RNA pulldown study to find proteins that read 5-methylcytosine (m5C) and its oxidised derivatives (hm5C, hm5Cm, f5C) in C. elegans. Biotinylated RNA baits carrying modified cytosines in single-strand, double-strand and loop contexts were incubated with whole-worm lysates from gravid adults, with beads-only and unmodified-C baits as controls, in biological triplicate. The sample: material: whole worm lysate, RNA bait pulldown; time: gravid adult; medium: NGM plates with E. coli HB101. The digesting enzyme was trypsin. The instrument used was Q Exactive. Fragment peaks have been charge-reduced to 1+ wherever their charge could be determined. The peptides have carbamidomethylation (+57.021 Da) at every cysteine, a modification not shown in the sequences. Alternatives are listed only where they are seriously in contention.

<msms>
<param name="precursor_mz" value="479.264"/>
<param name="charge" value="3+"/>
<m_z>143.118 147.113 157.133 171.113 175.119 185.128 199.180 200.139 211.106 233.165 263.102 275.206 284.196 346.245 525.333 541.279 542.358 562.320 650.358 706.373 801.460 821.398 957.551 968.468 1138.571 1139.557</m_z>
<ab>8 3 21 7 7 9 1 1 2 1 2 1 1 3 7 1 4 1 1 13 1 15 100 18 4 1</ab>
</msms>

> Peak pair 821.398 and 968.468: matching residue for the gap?
The peaks are 147.070 apart, matching phenylalanine (F) with residue mass 147.068.

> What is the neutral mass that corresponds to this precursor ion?
It comes to 1434.770 Da, via (m/z − 1.00728) × 3.

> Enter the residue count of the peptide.
14 residues in total.

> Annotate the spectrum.
147.113 (y1 +K); 275.206 (y2 +K); 346.245 (y3 +A); 562.320 (y5 +TD); 706.373 (y7 +GS); 821.398 (y8 +D); 968.468 (y9 +F); 541.279 (y10++ +L); 1138.571 (y11 +G); 185.128 (b2 +AL); 157.133 (a2); 284.196 (internal LIG)

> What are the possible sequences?
ALIGLFDGSTDAKK
Certainty: 0.99
Other candidates: -

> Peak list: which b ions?
b2.